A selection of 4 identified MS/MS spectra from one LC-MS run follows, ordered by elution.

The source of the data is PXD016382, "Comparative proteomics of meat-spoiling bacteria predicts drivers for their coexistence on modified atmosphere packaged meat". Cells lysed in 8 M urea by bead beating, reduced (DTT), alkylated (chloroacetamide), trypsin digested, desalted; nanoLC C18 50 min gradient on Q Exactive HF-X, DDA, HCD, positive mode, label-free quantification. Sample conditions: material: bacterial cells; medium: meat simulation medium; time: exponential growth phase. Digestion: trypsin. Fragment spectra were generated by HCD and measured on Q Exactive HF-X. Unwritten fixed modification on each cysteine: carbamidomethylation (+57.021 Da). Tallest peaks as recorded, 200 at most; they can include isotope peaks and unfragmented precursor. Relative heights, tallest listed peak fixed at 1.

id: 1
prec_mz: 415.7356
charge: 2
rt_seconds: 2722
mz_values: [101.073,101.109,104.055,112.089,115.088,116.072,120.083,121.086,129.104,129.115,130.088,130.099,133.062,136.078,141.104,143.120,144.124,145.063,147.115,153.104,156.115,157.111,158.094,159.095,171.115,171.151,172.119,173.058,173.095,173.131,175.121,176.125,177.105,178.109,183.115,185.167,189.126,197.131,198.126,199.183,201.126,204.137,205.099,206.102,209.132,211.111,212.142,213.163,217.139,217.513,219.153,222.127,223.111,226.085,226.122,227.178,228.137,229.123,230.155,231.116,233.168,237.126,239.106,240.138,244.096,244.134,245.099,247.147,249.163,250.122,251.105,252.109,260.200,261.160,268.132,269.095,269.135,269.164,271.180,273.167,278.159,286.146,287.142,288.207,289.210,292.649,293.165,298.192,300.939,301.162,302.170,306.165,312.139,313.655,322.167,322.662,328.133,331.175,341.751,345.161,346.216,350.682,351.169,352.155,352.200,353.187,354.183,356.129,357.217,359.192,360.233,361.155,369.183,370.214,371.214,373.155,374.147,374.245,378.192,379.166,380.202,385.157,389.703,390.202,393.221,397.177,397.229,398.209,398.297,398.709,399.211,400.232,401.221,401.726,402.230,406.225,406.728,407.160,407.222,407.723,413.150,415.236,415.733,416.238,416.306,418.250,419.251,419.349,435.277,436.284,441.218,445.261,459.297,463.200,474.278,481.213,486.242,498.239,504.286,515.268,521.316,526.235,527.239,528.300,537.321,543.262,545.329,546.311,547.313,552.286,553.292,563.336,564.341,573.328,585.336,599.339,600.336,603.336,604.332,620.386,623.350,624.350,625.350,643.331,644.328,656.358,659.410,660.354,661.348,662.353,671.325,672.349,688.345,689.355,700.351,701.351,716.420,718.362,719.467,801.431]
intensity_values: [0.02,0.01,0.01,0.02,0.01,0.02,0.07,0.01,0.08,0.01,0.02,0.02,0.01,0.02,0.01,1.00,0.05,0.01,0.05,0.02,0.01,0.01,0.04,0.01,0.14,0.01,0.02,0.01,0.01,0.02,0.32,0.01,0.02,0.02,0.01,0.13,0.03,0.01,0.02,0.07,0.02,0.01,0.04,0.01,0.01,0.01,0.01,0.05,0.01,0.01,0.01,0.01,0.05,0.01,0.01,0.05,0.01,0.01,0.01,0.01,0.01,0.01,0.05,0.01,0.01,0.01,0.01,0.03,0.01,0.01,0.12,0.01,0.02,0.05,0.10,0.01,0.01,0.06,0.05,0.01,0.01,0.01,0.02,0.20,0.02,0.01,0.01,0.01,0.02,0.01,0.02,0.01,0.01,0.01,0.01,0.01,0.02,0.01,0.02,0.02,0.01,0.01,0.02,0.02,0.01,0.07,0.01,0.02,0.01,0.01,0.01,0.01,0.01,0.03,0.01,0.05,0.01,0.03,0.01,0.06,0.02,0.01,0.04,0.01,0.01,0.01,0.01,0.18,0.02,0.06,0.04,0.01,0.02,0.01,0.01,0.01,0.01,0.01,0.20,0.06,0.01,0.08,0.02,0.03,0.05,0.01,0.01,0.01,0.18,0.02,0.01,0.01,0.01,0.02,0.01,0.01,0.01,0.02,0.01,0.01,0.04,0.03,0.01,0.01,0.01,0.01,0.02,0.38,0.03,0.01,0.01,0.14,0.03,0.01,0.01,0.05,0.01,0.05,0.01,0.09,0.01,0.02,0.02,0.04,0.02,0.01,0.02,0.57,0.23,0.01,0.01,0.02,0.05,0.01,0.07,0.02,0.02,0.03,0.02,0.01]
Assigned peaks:
| m/z | ion |
|---|---|
| 101.073 | imm Q |
| 112.089 | imm R-17 |
| 120.083 | imm F |
| 121.086 | imm F+i |
| 129.115 | imm R |
| 143.120 | a2 |
| 144.124 | a2+i |
| 153.104 | b2-18 |
| 157.111 | y1-18 |
| 158.094 | y1-17 |
| 171.115 | b2 |
| 172.119 | b2+i |
| 175.121 | y1 |
| 176.125 | y1+i |
| 183.115 | internal ID[Dehydrated]-28 |
| 211.111 | internal ID[Dehydrated] |
| 226.085 | internal D[Dehydrated]Q |
| 240.138 | a3 |
| 250.122 | b3-18 |
| 268.132 | b3 |
| 269.135 | b3+i |
| 271.180 | y2-17 |
| 288.207 | y2 |
| 289.210 | y2+i |
| 322.167 | y5-17^2 |
| 373.155 | internal D[Dehydrated]QF |
| 379.166 | b4-17 |
| 406.728 | parent-18^2 |
| 407.222 | parent-17^2 |
| 407.723 | parent-17^2+i |
| 415.733 | parent^2 |
| 418.250 | y3-17 |
| 419.251 | y3-17+i |
| 435.277 | y3 |
| 436.284 | y3+i |
| 486.242 | internal ID[Dehydrated]QF |
| 515.268 | a5 |
| 526.235 | b5-17 |
| 527.239 | b5-17+i |
| 543.262 | b5 |
| 545.329 | y4-18 |
| 546.311 | y4-17 |
| 547.313 | y4-17+i |
| 563.336 | y4 |
| 564.341 | y4+i |
| 643.331 | y5-17 |
| 660.354 | y5 |
Peptide: GID[Dehydrated]QFIR
How sure: 90%
Error: +14.4 ppm
Residues the ladder does not order: G1-I2

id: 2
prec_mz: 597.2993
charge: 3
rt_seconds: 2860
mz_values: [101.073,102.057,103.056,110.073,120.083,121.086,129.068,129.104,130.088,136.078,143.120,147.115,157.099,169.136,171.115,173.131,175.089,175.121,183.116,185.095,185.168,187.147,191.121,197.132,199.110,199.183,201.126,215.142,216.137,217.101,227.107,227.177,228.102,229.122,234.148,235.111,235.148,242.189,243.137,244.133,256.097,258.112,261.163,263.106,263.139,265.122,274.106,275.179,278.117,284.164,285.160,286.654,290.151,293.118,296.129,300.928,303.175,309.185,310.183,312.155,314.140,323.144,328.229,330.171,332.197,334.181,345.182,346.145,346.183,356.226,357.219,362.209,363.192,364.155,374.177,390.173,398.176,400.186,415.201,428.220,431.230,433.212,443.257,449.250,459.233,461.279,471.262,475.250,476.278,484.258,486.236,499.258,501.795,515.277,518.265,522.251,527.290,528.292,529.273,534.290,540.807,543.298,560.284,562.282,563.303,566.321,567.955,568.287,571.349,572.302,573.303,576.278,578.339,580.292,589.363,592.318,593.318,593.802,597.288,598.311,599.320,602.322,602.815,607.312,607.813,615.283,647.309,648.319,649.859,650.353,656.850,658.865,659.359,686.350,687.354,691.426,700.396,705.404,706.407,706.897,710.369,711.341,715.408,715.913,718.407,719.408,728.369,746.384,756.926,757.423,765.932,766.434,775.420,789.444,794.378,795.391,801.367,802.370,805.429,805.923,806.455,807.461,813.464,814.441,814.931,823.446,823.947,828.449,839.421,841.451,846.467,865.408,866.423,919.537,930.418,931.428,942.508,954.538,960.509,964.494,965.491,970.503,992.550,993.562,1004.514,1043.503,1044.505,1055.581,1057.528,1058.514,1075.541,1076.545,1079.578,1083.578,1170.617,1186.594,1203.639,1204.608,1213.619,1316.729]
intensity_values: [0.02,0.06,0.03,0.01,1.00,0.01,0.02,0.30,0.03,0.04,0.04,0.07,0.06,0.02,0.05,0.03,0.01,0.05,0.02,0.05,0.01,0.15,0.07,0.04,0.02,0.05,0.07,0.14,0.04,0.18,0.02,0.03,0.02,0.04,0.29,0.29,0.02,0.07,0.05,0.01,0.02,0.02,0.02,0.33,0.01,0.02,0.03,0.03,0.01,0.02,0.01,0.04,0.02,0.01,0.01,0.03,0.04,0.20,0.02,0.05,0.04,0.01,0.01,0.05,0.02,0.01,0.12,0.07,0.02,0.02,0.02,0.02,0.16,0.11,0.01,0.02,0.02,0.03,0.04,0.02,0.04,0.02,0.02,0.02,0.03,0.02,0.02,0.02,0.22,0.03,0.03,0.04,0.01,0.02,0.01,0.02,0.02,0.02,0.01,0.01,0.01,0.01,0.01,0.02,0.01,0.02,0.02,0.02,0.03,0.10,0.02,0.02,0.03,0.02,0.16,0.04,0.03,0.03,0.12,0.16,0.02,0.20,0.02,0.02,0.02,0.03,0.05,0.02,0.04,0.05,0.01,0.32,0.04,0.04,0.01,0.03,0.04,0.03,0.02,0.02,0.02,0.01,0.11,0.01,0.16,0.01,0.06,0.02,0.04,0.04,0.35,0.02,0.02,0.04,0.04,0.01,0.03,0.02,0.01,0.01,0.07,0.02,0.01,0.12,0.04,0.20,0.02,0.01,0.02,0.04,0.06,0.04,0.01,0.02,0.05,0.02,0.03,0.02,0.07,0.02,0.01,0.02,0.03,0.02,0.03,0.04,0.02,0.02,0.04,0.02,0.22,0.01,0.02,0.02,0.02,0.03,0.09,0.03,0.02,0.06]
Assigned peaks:
| m/z | ion |
|---|---|
| 102.057 | imm E |
| 110.073 | imm H |
| 136.078 | imm Y |
| 157.099 | a2 |
| 175.121 | y1 |
| 185.095 | b2 |
| 286.654 | y4^2 |
| 296.129 | b3-18 |
| 314.140 | b3 |
| 475.250 | y3 |
| 522.251 | y8^2 |
| 567.955 | y14^3 |
| 568.287 | y14^3+i |
| 572.302 | y4 |
| 573.303 | y4+i |
| 576.278 | b5 |
| 607.312 | y10^2 |
| 607.813 | y10^2+i |
| 647.309 | b6 |
| 656.850 | y11^2 |
| 686.350 | y5 |
| 687.354 | y5+i |
| 728.369 | b7-18 |
| 746.384 | b7 |
| 794.378 | y13-17^2 |
| 801.367 | y6 |
| 802.370 | y6+i |
| 841.451 | b8-18 |
| 930.418 | y7 |
| 931.428 | y7+i |
| 970.503 | b9-18 |
| 1043.503 | y8 |
| 1044.505 | y8+i |
| 1213.619 | y10 |
Peptide: SPEYVAVLEDNPYHR isolated at M+1
How sure: 90%
Residues the ladder does not order: Y13-H14

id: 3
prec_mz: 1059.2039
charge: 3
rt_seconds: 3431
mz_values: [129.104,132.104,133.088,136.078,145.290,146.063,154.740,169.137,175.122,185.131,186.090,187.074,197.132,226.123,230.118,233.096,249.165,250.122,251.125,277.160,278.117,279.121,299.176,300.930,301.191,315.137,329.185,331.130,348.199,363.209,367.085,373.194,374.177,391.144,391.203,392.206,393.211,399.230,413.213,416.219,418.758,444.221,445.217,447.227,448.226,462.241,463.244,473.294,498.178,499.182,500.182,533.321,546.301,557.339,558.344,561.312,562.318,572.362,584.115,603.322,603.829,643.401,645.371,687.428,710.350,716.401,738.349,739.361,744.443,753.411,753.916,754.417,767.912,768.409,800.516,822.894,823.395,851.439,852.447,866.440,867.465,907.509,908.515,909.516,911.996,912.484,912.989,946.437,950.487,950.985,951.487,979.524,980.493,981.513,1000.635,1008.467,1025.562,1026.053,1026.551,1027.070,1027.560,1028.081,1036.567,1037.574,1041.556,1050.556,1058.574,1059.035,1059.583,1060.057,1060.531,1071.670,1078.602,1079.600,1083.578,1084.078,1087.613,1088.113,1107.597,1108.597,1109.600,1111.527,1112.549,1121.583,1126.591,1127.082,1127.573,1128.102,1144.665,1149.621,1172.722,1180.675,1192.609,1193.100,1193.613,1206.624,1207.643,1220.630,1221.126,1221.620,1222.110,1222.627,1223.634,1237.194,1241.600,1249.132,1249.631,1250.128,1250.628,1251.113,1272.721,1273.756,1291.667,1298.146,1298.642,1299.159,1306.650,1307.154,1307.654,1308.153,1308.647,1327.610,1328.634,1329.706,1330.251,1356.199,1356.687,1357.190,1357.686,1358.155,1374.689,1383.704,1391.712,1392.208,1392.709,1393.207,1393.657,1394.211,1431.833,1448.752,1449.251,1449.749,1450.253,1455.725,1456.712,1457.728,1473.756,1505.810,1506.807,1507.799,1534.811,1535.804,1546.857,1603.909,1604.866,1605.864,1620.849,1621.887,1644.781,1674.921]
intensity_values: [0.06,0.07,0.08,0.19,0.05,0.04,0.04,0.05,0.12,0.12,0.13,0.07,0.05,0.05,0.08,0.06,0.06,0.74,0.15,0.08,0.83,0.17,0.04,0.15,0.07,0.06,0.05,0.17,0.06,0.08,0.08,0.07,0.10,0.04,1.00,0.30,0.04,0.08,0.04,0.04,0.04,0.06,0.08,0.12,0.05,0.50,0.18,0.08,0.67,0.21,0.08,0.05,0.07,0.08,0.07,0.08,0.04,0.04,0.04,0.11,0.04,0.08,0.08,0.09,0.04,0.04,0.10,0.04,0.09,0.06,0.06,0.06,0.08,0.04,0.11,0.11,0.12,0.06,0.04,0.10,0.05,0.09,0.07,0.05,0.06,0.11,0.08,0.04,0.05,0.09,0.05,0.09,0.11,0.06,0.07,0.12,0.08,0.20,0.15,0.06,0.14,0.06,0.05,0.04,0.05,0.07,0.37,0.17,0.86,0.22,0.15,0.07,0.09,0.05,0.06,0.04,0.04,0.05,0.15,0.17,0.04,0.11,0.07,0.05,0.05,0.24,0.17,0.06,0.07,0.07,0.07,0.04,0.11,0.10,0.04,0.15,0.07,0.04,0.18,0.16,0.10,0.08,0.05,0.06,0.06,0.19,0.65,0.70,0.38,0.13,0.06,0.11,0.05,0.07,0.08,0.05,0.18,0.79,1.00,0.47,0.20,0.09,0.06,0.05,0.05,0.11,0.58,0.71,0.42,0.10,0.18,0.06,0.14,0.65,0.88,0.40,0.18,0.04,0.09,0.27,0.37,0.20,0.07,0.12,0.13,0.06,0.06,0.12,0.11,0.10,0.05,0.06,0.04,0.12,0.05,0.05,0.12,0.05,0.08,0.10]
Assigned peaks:
| m/z | ion |
|---|---|
| 136.078 | imm Y |
| 175.122 | y1 |
| 250.122 | a2 |
| 251.125 | a2+i |
| 278.117 | b2 |
| 279.121 | b2+i |
| 299.176 | internal LAN |
| 348.199 | internal YLA |
| 363.209 | a3 |
| 373.194 | b3-18 |
| 374.177 | b3-17 |
| 391.203 | b3 |
| 392.206 | b3+i |
| 393.211 | b3+2i |
| 399.230 | internal LAVD |
| 445.217 | b4-17 |
| 462.241 | b4 |
| 463.244 | b4+i |
| 473.294 | y4 |
| 561.312 | b5 |
| 562.318 | b5+i |
| 643.401 | y6 |
| 744.443 | y7 |
| 907.509 | y8 |
| 908.515 | y8+i |
| 909.516 | y8+2i |
| 911.996 | y16^2 |
| 1008.467 | b10 |
| 1026.053 | y18^2 |
| 1026.551 | y18^2+i |
| 1036.567 | y9 |
| 1037.574 | y9+i |
| 1107.597 | y10 |
| 1108.597 | y10+i |
| 1109.600 | y10+2i |
| 1127.082 | y20^2 |
| 1192.609 | y21^2 |
| 1221.126 | y22^2 |
| 1221.620 | y22^2+i |
| 1249.631 | y23^2 |
| 1250.128 | y23^2+i |
| 1250.628 | y23^2+2i |
| 1298.146 | y24-18^2 |
| 1298.642 | y24-18^2+i |
| 1307.154 | y24^2 |
| 1307.654 | y24^2+i |
| 1308.153 | y24^2+2i |
| 1308.647 | y24^2+3i |
| 1356.687 | y25^2 |
| 1357.190 | y25^2+i |
| 1357.686 | y25^2+2i |
| 1392.208 | y26^2 |
| 1392.709 | y26^2+i |
| 1393.207 | y26^2+2i |
| 1448.752 | y27^2 |
| 1449.251 | y27^2+i |
| 1449.749 | y27^2+2i |
| 1450.253 | y27^2+3i |
Peptide: NYLAVDGGMSDN[Deamidated]IRPALYDAEYTGILANR isolated at M+2
How sure: 90%
Residues the ladder does not order: N1-Y2, N12-I13, R14-D19, G24-I25, L26-N28

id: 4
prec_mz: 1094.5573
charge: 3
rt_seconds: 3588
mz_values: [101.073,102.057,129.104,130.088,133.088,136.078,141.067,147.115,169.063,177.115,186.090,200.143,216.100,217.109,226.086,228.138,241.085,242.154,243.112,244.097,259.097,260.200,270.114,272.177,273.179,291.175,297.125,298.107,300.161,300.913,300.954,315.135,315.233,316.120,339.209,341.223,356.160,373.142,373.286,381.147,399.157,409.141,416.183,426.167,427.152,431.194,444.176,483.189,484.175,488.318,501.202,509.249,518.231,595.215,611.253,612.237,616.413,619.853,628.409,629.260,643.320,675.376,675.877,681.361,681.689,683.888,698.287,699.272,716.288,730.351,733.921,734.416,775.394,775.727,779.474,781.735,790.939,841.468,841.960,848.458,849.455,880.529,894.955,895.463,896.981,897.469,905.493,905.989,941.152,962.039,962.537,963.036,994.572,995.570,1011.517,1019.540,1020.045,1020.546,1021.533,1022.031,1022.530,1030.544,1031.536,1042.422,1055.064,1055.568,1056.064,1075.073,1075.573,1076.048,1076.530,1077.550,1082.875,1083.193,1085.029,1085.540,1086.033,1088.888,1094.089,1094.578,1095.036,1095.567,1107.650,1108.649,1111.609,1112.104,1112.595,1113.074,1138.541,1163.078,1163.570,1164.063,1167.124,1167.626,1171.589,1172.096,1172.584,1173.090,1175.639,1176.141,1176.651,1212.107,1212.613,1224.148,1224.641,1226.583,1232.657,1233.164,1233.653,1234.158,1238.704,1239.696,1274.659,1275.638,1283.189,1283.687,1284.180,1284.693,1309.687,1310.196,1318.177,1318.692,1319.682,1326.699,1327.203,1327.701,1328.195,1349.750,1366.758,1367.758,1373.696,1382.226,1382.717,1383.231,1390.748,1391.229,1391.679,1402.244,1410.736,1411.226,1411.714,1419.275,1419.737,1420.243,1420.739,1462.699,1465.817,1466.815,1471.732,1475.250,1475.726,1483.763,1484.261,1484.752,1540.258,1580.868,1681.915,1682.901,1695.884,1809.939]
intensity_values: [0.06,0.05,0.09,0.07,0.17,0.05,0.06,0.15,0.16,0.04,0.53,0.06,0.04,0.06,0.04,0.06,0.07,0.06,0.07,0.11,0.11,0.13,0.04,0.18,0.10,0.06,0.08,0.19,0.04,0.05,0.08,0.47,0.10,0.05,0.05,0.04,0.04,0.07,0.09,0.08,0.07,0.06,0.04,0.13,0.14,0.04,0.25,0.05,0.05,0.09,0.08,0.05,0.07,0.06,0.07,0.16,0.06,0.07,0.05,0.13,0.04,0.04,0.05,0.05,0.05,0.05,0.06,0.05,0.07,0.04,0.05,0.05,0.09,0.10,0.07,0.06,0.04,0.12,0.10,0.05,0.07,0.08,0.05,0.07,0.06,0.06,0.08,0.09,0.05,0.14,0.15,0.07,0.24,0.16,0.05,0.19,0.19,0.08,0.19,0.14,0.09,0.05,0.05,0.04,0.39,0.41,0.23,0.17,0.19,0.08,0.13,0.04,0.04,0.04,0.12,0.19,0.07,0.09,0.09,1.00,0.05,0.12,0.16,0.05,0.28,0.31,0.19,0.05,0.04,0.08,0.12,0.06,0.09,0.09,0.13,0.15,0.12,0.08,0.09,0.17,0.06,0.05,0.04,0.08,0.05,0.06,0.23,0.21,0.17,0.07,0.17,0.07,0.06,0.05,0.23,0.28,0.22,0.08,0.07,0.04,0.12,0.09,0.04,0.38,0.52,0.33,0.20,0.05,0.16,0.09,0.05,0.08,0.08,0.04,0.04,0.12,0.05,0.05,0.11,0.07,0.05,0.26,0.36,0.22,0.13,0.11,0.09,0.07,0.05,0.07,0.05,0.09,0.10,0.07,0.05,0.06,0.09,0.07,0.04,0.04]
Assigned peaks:
| m/z | ion |
|---|---|
| 101.073 | imm Q |
| 102.057 | imm E |
| 129.104 | y1-18 |
| 130.088 | y1-17 |
| 136.078 | imm Y |
| 147.115 | y1 |
| 169.063 | b2-17 |
| 186.090 | b2 |
| 200.143 | internal VQ-28 |
| 216.100 | internal QS |
| 226.086 | internal NE-18 |
| 228.138 | internal VQ |
| 241.085 | internal EE-18 |
| 242.154 | internal QL |
| 243.112 | internal NQ |
| 244.097 | internal NE |
| 259.097 | internal EE |
| 260.200 | y2 |
| 297.125 | b3-18 |
| 298.107 | b3-17 |
| 300.161 | internal LAD |
| 315.135 | b3 |
| 316.120 | internal EEG |
| 373.142 | internal NEE |
| 373.286 | y3 |
| 416.183 | a4 |
| 426.167 | b4-18 |
| 427.152 | b4-17 |
| 431.194 | internal QSTN |
| 444.176 | b4 |
| 483.189 | b5-18 |
| 484.175 | b5-17 |
| 488.318 | y4 |
| 501.202 | b5 |
| 611.253 | b6-18 |
| 612.237 | b6-17 |
| 616.413 | y5 |
| 619.853 | y10^2 |
| 629.260 | b6 |
| 675.376 | y11-17^2 |
| 675.877 | y11-17^2+i |
| 683.888 | y11^2 |
| 698.287 | b7-18 |
| 699.272 | b7-17 |
| 716.288 | b7 |
| 779.474 | y6 |
| 790.939 | y13^2 |
| 841.468 | y14^2 |
| 880.529 | y7 |
| 896.981 | y15-17^2 |
| 905.493 | y15^2 |
| 905.989 | y15^2+i |
| 962.039 | y16^2 |
| 962.537 | y16^2+i |
| 963.036 | y16^2+2i |
| 994.572 | y8 |
| 995.570 | y8+i |
| 1019.540 | y17^2 |
| 1020.045 | y17^2+i |
| 1020.546 | y17^2+2i |
| 1042.422 | b10-17 |
| 1055.064 | y18^2 |
| 1055.568 | y18^2+i |
| 1056.064 | y18^2+2i |
| 1107.650 | y9 |
| 1108.649 | y9+i |
| 1111.609 | y19^2 |
| 1112.104 | y19^2+i |
| 1167.124 | y20-17^2 |
| 1167.626 | y20-17^2+i |
| 1175.639 | y20^2 |
| 1176.141 | y20^2+i |
| 1176.651 | y20^2+2i |
| 1224.148 | y21-17^2 |
| 1224.641 | y21-17^2+i |
| 1232.657 | y21^2 |
| 1233.164 | y21^2+i |
| 1238.704 | y10 |
| 1274.659 | y22-17^2 |
| 1283.189 | y22^2 |
| 1283.687 | y22^2+i |
| 1284.180 | y22^2+2i |
| 1284.693 | y22^2+3i |
| 1318.177 | y23-17^2 |
| 1326.699 | y23^2 |
| 1327.203 | y23^2+i |
| 1327.701 | y23^2+2i |
| 1328.195 | y23^2+3i |
| 1349.750 | y11-17 |
| 1366.758 | y11 |
| 1367.758 | y11+i |
| 1382.226 | y24-17^2 |
| 1382.717 | y24-17^2+i |
| 1390.748 | y24^2 |
| 1410.736 | y25-17^2 |
| 1411.226 | y25-17^2+i |
| 1465.817 | y12 |
| 1466.815 | y12+i |
| 1475.250 | y26-17^2 |
| 1483.763 | y26^2 |
| 1484.261 | y26^2+i |
| 1484.752 | y26^2+2i |
| 1580.868 | y13 |
| 1681.915 | y14 |
Peptide: ANEEGQSTNQLADLQTDVQMINTYKDIIK isolated at M+1
How sure: 99%
Residues the ladder does not order: A1-N2